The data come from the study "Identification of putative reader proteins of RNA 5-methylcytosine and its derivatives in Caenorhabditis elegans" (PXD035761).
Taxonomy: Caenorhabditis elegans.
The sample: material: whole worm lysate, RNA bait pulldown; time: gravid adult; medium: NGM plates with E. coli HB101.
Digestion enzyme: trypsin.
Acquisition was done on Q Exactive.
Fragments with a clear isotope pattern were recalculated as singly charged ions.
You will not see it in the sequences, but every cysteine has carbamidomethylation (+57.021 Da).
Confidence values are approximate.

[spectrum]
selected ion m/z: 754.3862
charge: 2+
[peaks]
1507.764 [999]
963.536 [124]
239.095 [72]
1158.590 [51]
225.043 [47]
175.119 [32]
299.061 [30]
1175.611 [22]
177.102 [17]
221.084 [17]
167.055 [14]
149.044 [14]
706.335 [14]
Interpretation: GFQPDSGRIEVFR (prob. 90%)
Modified residues: none
Protein match: Pyruvate carboxylase 1 (pyc-1, O17732)
Order not fixed by the main ion series: G1-Q3, P4-D5, S6-F12
Assignments: 1507.76 (parent) | 963.54 (y8) | 1158.59 (y10-NH3) | 175.12 (y1) | 1175.61 (y10) | 177.10 (a2)